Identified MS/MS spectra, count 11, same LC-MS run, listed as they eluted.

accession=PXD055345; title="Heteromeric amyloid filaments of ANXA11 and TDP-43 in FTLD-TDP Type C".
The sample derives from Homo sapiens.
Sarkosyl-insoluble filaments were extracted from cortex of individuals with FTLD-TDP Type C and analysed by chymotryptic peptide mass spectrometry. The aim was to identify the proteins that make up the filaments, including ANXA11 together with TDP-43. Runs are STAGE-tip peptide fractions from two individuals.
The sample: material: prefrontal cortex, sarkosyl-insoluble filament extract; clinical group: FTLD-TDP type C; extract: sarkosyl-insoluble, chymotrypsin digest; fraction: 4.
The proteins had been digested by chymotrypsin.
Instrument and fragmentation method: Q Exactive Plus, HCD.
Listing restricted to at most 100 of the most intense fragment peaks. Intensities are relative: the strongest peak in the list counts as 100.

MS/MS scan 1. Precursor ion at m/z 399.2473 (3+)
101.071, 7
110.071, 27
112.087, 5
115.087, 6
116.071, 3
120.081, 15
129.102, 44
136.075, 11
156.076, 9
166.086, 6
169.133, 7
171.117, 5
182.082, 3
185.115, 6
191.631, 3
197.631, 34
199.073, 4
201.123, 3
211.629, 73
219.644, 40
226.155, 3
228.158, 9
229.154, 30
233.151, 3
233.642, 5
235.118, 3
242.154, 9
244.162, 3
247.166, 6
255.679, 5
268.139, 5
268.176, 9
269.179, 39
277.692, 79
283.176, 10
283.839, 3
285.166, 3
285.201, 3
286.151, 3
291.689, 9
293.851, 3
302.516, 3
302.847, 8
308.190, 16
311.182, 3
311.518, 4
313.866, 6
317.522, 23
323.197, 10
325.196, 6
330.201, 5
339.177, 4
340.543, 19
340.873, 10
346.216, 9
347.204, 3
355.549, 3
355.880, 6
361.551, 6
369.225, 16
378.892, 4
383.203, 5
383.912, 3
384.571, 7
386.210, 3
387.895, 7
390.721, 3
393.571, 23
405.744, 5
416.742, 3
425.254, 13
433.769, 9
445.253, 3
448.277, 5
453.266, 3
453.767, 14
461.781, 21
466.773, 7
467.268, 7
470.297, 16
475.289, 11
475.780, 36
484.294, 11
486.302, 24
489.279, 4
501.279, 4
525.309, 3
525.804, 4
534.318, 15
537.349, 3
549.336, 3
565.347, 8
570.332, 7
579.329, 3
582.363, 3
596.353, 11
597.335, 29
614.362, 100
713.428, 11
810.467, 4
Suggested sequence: KRTPVQRTPL
Conf.: secure
Mods: none
Calculated mass: 1194.7197 Da
Peptide ends: one end was not made by the enzyme
Peak identities:
y2	229.15
y3	330.20
y4	486.30
y5	614.36
y6	713.43
y7++	405.74
y9++	534.32
b2	285.20
b4++	242.15
b5	582.36
b5++	291.69
b7++	433.77
b8++	484.29
y5-H2O	596.35
y5-NH3	597.34
y9-H2O++	525.31
y9-NH3++	525.80
b2-NH3	268.18
b3-NH3	369.23
b3-NH3++	185.12
b4-H2O++	233.15
b4-NH3++	233.64
b5-NH3	565.35
b5-NH3++	283.18
b6-NH3++	347.20
b7-NH3++	425.25
b8-H2O++	475.29
b8-NH3++	475.78
prec-NH3+++	393.57
int QRT	386.21
imm. Q	101.07
imm. R-NH3	112.09

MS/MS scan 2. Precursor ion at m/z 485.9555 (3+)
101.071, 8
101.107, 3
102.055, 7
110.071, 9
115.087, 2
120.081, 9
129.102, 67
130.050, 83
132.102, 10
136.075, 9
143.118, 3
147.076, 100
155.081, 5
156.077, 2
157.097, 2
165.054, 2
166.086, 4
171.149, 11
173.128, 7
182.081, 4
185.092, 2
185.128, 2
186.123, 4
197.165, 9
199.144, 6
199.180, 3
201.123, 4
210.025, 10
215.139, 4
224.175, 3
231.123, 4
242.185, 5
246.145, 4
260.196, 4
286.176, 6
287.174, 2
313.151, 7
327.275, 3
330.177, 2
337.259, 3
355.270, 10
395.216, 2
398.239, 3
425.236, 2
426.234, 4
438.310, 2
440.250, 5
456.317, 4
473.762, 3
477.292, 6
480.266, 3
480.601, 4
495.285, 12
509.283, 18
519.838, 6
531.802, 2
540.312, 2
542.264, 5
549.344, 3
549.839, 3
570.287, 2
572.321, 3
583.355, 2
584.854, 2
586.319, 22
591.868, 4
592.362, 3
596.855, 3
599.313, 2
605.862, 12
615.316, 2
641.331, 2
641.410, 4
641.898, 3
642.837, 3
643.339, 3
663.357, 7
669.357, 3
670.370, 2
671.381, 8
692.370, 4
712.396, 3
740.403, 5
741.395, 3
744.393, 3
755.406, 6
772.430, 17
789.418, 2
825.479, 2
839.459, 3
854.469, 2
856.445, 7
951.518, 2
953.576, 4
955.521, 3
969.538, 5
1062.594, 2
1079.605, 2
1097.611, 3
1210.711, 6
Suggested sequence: KIITGKPSGAISGVQ
Conf.: probable
Mods: none
Calculated mass: 1454.8457 Da
Peptide ends: one end was not made by the enzyme
Peak identities:
y1	147.08
y2	246.15
b2	242.19
b3	355.27
b4	456.32
b10	953.58
b10++	477.29
b13	1210.71
b13++	605.86
y1-NH3	130.05
b2-H2O	224.18
b3-H2O	337.26
b4-H2O	438.31
b13-H2O++	596.86
a1	101.11
a3	327.28
int PSGA	313.15
int PSGAI	426.23
imm. Q	101.07

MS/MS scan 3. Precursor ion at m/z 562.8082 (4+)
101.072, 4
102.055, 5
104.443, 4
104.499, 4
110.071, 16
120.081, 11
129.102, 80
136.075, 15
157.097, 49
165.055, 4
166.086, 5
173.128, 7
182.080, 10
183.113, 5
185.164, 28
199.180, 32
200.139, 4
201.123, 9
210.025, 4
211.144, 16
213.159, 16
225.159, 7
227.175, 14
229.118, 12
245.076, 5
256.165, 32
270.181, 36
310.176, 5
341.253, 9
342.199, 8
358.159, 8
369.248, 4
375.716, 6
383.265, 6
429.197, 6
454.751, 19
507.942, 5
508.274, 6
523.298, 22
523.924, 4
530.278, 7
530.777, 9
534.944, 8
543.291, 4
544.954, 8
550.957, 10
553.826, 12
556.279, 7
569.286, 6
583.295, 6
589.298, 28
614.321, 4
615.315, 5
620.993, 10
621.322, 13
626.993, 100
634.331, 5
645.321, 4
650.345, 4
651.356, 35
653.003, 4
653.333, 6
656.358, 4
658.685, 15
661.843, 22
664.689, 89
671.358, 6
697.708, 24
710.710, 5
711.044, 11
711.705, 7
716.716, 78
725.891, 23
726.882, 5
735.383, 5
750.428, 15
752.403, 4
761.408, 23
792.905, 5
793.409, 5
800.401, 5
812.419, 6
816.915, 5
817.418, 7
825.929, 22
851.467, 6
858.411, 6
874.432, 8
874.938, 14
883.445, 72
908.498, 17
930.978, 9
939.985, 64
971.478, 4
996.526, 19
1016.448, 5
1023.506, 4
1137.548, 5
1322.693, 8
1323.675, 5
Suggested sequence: VGVILDEAKGKNDGTVQGRKY isolated at M+1
Conf.: secure
Mods: none
Calculated mass: 2246.2019 Da
Peak identities:
y1	182.08
y2	310.18
y4	523.30
y5	651.36
y6	750.43
y6++	375.72
y7	851.47
y8	908.50
y8++	454.75
y10++	569.29
y12++	661.84
y13++	725.89
y14++	761.41
y14+++	507.94
y15++	825.93
y15+++	550.96
y16++	883.45
y16+++	589.30
y17++	939.99
y17+++	626.99
y18++	996.53
y18+++	664.69
y19+++	697.71
y20+++	716.72
b2	157.10
b3	256.17
b4	369.25
y5-NH3	634.33
y12-NH3++	653.33
y14-H2O++	752.40
y15-NH3++	817.42
y16-H2O++	874.43
y16-NH3++	874.94
y17-H2O++	930.98
a2	129.10
a4	341.25
int TV-CO	173.13
int TV-H2O	183.11
int VI-CO	185.16
int IL-CO	199.18
int AK	200.14
int TV	201.12
int VI	213.16
int IL	227.18
int LD	229.12
int DE	245.08
int GVI	270.18
int ILD	342.20
int LDE	358.16
int GVIL	383.27
int LDEA	429.20
imm. Q	101.07
imm. E	102.06
imm. Y	136.08
y14+++ M+1	508.27

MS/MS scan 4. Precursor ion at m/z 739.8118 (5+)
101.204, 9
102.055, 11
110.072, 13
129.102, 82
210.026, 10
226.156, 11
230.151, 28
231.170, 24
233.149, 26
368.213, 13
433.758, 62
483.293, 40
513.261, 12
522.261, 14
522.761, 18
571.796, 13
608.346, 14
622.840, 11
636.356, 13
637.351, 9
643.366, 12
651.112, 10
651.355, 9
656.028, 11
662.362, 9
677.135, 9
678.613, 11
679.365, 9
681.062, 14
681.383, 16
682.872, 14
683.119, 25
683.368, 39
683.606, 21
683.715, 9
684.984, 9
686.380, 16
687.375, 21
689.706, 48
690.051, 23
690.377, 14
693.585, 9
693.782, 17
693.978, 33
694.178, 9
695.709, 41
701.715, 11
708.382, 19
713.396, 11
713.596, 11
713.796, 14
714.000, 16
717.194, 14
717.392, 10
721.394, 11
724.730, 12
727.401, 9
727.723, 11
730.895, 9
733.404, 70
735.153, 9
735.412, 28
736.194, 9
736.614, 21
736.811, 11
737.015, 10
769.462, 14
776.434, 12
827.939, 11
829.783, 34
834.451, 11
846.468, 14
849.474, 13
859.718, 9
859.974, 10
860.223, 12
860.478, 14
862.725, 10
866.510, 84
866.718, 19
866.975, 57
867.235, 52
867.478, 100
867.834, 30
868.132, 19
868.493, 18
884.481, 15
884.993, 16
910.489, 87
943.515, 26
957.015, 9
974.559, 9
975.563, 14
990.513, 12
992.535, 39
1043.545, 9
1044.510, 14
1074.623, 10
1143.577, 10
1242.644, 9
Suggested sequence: TKSSKEESLPKPKEKTKLGSSSEIEVPAKTTHVL isolated at M+1
Conf.: probable
Mods: none
Calculated mass: 3693.0200 Da
Peak identities:
y2	231.17
y7	769.46
y8	866.51
y8++	433.76
y9++	483.29
y16++	827.94
y17++	884.48
y32^5	693.78
b2	230.15
b9	990.51
b15++	849.47
b23+++	829.78
b24+++	867.48
b25+++	910.49
b26+++	943.52
imm. E	102.06
imm. H	110.07
y32^5 M+1	693.98
y32^5 M+2	694.18

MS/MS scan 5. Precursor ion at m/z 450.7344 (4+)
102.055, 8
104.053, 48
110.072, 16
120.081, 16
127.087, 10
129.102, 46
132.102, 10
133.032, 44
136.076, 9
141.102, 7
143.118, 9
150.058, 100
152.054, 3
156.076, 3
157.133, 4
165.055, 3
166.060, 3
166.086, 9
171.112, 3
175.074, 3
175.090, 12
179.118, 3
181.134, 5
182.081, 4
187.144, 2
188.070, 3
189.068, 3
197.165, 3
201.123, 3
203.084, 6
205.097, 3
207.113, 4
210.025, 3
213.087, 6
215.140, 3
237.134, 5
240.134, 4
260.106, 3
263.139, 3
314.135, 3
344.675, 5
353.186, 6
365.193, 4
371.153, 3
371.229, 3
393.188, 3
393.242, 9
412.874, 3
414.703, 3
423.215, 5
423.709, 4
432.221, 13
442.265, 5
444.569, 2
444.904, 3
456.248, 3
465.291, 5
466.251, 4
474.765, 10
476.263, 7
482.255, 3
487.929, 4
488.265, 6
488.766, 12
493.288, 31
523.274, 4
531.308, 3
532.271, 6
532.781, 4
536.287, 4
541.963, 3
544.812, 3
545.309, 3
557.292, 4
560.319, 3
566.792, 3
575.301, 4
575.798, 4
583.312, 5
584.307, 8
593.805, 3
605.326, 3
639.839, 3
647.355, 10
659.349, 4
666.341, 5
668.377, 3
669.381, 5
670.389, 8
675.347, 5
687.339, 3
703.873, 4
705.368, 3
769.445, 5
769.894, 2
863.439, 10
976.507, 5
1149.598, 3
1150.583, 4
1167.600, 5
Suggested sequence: KQVHPDTGISSKAMGIM
Conf.: secure
Mods: none
Calculated mass: 1798.9070 Da
Peptide ends: one end was not made by the enzyme
Peak identities:
y1	150.06
y2	263.14
b4	493.29
b6	705.37
b6++	353.19
b8	863.44
b8++	432.22
b9	976.51
b9++	488.77
b10++	532.27
b11	1150.58
b11++	575.80
b12++	639.84
b2-NH3	240.13
b2-H2O++	120.08
b4-NH3	476.26
b6-NH3++	344.68
b8-H2O++	423.22
b8-NH3++	423.71
b10-H2O++	523.27
b11-H2O++	566.79
a4	465.29
int GI-CO	143.12
int GI	171.11
int AM-CO	175.09
int MG	189.07
int IS	201.12
int AM	203.08
int PD	213.09
int VH	237.13
int AMG	260.11
int PDT	314.14
int QVH	365.19
int PDTG	371.15
imm. M	104.05
imm. H	110.07

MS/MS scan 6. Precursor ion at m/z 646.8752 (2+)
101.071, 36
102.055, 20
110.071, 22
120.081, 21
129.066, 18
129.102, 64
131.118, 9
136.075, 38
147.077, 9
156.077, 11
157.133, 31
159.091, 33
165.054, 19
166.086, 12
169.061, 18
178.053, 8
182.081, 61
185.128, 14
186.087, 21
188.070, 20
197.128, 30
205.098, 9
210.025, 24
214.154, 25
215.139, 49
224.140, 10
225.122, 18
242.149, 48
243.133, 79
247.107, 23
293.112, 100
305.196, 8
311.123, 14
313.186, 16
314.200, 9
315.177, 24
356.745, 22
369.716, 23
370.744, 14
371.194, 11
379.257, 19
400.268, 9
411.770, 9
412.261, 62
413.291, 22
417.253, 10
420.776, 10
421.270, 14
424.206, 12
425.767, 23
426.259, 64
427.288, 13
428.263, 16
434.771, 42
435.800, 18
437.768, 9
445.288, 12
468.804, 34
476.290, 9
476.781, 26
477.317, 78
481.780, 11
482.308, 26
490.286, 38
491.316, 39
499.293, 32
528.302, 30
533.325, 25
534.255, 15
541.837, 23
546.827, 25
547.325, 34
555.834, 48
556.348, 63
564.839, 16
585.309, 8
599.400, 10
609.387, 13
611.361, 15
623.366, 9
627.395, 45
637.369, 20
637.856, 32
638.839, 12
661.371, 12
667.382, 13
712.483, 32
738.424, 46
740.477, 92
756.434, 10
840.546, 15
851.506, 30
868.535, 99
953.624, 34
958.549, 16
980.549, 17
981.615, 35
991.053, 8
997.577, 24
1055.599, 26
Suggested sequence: TGRIKAIQLEY isolated at M+1
Conf.: secure
Mods: none
Calculated mass: 1290.7296 Da
Peak identities:
y1	182.08
y2	311.12
y3	424.21
b3	315.18
b4	428.26
b5	556.35
b6	627.40
b6++	314.20
b7	740.48
b7++	370.74
b8	868.54
b8++	434.77
b9	981.62
b9++	491.32
b10++	555.83
y2-H2O	293.11
y4-H2O	534.26
b6-H2O	609.39
b6-H2O++	305.20
b8-NH3	851.51
b8-H2O++	425.77
b8-NH3++	426.26
b9-H2O++	482.31
b10-H2O++	546.83
b10-NH3++	547.33
a4	400.27
a6	599.40
a7	712.48
a9	953.62
prec-H2O++	637.37
prec-NH3++	637.86
int AIQ	313.19
int QLE	371.19
imm. Q	101.07
imm. E	102.06
imm. Y	136.08

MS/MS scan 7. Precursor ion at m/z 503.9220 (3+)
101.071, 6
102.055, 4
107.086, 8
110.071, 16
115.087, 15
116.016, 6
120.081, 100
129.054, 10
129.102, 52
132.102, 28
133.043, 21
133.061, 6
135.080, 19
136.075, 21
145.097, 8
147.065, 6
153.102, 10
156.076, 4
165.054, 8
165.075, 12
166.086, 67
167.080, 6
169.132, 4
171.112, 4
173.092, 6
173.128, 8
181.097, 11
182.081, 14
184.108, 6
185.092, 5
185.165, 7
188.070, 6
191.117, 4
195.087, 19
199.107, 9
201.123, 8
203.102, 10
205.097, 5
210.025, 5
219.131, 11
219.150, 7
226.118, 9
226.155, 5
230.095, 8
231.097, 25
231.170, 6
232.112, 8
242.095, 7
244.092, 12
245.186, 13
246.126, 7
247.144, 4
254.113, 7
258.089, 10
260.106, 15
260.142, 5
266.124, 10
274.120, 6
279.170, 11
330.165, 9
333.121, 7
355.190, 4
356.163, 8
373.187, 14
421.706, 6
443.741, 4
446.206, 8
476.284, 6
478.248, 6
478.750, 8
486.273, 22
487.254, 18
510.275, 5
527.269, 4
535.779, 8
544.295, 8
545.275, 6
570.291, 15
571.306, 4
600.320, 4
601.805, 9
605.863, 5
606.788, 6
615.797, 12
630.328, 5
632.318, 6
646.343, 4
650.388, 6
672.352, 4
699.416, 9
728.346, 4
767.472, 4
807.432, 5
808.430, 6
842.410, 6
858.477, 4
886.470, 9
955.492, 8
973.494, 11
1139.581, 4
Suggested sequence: ARKNDSTISPC[+57.0215]LF isolated at M+1
Conf.: secure
Mods: carbamidomethylation on C11
Calculated mass: 1507.7453 Da
Peak identities:
y1	166.09
y2	279.17
b6	672.35
b8	886.47
b8++	443.74
b9	973.49
b9++	487.25
b10++	535.78
b11++	615.80
y11-H2O++	632.32
b9-H2O	955.49
b9-H2O++	478.25
b9-NH3++	478.75
b10-NH3++	527.27
b11-H2O++	606.79
a8	858.48
imm. F	120.08
imm. C(cam)	133.04

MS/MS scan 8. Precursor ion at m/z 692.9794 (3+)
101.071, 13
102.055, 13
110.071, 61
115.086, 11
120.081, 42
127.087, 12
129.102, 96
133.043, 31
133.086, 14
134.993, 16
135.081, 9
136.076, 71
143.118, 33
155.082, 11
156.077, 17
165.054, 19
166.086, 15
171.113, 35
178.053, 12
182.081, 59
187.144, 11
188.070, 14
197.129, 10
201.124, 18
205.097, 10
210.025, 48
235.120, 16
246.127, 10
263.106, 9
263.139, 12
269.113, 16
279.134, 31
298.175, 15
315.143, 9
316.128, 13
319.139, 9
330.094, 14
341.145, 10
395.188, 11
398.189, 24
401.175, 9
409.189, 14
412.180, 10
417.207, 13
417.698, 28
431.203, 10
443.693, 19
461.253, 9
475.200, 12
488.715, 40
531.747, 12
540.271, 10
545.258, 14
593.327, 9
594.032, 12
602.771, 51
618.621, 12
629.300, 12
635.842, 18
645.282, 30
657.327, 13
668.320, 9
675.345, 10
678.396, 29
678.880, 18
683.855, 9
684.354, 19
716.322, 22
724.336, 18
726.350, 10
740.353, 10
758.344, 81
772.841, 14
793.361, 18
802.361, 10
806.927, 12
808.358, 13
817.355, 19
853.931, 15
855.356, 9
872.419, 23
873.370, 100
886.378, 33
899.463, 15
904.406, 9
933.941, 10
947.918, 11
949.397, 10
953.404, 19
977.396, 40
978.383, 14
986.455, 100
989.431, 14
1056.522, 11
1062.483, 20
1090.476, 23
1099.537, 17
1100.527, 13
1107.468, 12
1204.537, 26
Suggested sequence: VATRDNC[+57.0215]C[+57.0215]ILDERFGSY isolated at M+1
Conf.: secure
Mods: carbamidomethylation on C7 and carbamidomethylation on C8
Calculated mass: 2074.9201 Da
Peak identities:
y1	182.08
y2	269.11
y5	629.30
y6	758.34
y7	873.37
y8	986.46
y9	1099.54
y15++	953.40
b2	171.11
b6	657.33
b7	817.36
b7++	409.19
b8	977.40
b9	1090.48
b13++	802.36
b15++	904.41
b16++	947.92
y7-H2O	855.36
b5-H2O++	263.14
b13-H2O++	793.36
a2	143.12
a8	949.40
a9	1062.48
int DER	401.18
imm. E	102.06
imm. F	120.08
imm. C(cam)	133.04
imm. Y	136.08

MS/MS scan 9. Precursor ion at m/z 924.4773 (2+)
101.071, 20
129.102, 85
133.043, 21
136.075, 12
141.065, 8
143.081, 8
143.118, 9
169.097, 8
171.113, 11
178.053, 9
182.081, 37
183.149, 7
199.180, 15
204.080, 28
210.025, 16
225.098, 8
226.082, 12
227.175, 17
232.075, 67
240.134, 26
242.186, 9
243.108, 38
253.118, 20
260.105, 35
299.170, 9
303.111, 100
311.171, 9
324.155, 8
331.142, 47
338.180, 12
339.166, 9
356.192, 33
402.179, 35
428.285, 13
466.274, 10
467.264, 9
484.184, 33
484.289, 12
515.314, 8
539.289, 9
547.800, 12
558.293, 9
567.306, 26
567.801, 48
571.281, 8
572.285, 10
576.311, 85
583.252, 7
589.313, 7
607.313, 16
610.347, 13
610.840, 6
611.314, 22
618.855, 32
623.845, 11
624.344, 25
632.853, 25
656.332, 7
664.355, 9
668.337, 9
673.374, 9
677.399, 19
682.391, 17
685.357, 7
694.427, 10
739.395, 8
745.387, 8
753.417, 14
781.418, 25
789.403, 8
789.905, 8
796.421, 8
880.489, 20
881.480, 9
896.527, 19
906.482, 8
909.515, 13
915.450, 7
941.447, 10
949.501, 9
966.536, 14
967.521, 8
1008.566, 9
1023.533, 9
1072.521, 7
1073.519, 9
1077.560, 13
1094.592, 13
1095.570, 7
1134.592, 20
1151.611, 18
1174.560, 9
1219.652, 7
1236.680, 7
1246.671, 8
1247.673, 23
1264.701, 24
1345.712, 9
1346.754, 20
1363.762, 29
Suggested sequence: QNLKPIGSGAQGIVC[+57.0215]AAY isolated at M+1
Conf.: secure
Mods: carbamidomethylation on C15
Calculated mass: 1845.9407 Da
Peak identities:
y1	182.08
y2	253.12
y3	324.16
y4	484.18
y5	583.25
b2	243.11
b3	356.19
b4	484.29
b6	694.43
b10	966.54
b11	1094.59
b11++	547.80
b12	1151.61
b12++	576.31
b13	1264.70
b13++	632.85
b14	1363.76
b14++	682.39
b2-H2O	225.10
b2-NH3	226.08
b3-H2O	338.18
b3-NH3	339.17
b4-H2O	466.27
b4-NH3	467.26
b6-NH3	677.40
b10-NH3	949.50
b11-NH3	1077.56
b11-NH3++	539.29
b12-NH3	1134.59
b12-H2O++	567.31
b12-NH3++	567.80
b13-NH3	1247.67
b13-H2O++	623.85
b13-NH3++	624.34
b16-NH3++	789.40
a1	101.07
int AA	143.08
int IG-CO	143.12
int IG	171.11
int C[+57.0215]A-CO	204.08
int C[+57.0215]A	232.08
int LK	242.19
int VC[+57.0215]	260.11
int QGI	299.17
int C[+57.0215]AA	303.11
int VC[+57.0215]A	331.14
int VC[+57.0215]AA	402.18
imm. C(cam)	133.04
imm. Y	136.08
b16-NH3++ M+1	789.91

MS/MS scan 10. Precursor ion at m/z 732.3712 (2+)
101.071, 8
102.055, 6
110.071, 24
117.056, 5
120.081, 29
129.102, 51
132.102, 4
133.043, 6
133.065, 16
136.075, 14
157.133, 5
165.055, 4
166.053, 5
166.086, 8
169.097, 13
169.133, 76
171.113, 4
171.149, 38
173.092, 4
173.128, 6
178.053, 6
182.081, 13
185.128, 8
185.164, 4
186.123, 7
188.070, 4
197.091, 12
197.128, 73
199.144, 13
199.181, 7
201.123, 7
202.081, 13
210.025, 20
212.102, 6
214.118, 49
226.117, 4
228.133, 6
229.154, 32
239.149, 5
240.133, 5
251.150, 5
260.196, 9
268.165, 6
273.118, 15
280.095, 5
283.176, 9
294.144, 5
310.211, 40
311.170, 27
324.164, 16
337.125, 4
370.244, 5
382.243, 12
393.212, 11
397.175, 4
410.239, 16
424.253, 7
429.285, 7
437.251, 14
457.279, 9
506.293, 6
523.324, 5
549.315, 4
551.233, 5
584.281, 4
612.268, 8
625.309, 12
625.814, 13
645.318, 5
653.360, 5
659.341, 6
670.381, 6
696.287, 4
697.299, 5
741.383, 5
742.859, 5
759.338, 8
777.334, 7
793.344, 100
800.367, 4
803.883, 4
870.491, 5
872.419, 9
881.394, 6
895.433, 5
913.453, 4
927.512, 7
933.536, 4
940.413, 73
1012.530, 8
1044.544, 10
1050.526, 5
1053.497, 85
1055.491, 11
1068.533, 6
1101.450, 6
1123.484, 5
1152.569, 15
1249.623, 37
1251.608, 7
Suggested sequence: VNPVLFPNREDY isolated at M+1
Conf.: secure
Mods: none
Calculated mass: 1461.7252 Da
Peak identities:
y1	182.08
y5	696.29
y6	793.34
y6++	397.18
y7	940.41
y8	1053.50
y9	1152.57
y10	1249.62
y10++	625.31
b2	214.12
b3	311.17
b4	410.24
b5	523.32
b6	670.38
b2-NH3	197.09
b3-NH3	294.14
b4-NH3	393.21
b5-NH3	506.29
b6-NH3	653.36
a2	186.12
a3	283.18
a4	382.24
int PVL	310.21
int NPVL	424.25
int PVLF	457.28
int PNRED	612.27
imm. E	102.06
imm. F	120.08
imm. Y	136.08
y10++ M+1	625.81

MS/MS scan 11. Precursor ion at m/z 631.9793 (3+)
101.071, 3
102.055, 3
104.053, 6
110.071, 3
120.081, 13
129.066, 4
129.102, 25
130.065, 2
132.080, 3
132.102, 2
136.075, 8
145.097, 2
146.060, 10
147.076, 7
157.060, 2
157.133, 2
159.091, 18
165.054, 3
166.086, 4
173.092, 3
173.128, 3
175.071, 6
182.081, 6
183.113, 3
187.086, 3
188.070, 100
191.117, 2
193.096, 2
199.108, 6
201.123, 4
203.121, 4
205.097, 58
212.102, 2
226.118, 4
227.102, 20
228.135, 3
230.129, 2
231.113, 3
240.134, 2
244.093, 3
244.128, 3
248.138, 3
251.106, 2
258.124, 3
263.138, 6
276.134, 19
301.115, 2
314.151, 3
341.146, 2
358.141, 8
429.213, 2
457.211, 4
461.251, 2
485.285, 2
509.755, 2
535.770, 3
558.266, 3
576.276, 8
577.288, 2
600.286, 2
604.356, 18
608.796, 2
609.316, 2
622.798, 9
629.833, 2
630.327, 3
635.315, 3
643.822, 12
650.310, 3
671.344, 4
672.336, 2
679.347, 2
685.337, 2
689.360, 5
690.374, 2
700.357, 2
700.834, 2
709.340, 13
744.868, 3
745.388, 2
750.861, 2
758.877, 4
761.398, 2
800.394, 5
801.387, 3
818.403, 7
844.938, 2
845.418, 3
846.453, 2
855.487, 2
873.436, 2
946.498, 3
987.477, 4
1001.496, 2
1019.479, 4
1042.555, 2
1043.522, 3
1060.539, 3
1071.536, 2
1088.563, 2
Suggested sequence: KNFADLEKNPEMVTAW isolated at M+1
Conf.: secure
Mods: none
Calculated mass: 1891.9138 Da
Peak identities:
y1	205.10
y2	276.13
b4	461.25
b5	576.28
b6	689.36
b7	818.40
b8	946.50
b9	1060.54
b11++	643.82
b12++	709.34
b13++	758.88
y1-H2O	187.09
y2-H2O	258.12
b2-NH3	226.12
b5-H2O	558.27
b6-H2O	671.34
b6-NH3	672.34
b7-H2O	800.39
b9-NH3	1043.52
b11-NH3++	635.32
b12-NH3++	700.83
int NPE	341.15
int PEM	358.14
int PEMV	457.21
imm. E	102.06
imm. M	104.05
imm. F	120.08
imm. W	159.09